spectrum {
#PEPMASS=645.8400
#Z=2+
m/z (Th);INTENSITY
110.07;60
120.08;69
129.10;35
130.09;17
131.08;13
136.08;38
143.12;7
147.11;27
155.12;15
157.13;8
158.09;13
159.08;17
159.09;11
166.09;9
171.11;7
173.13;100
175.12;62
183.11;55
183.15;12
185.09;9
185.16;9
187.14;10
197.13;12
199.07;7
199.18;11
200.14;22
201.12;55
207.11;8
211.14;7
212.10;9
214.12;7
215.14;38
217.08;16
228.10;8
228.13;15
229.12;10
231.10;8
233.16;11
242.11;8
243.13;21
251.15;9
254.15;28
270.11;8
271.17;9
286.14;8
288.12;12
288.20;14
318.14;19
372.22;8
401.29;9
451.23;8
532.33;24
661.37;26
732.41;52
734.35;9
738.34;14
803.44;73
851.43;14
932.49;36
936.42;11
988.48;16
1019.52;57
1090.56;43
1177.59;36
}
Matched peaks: 175.12 is y1 +R, 288.20 is y2 +L, 401.29 is y3 +I, 532.33 is y4 +M, 661.37 is y5 +E, 732.41 is y6 +A, 803.44 is y7 +A, 932.49 is y8 +E, 1019.52 is y9 +S, 1090.56 is y10 +A, 1177.59 is y11 +S, 201.12 is b2 +LS, 158.09 is y1-NH3, 271.17 is y2-NH3, 183.11 is b2-H2O, 254.15 is b3-H2O, 173.13 is a2, 131.08 is int. SA-CO, 159.08 is int. SA, 199.07 is int. SE-H2O, 217.08 is int. SE, 270.11 is int. ASE-H2O, 288.12 is int. ASE
Possible identities:
1. LSASEAAEMILR (0.99)
Modifications: none
Calculated monoisotopic mass: 1289.6649 Da
Explained intensity: 54%
Bonds covered: 11 of 11
Precursor neutral mass: 1289.665 Da
Residues whose order the peaks leave open: none

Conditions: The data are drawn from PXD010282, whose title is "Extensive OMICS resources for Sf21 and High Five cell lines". The study's record names Spodoptera frugiperda and Trichoplusia ni. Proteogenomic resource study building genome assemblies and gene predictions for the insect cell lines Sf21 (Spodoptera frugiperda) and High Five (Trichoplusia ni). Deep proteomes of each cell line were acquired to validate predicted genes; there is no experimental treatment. Experimental condition: strain: Sf21; material: cells; extract: tryptic peptides, high pH reversed-phase prefractionated; method: MaxQuant Andromeda peak list, HCD FTMS. Protein cleavage by trypsin. Charge deconvolution was applied to those fragments whose charge was readable.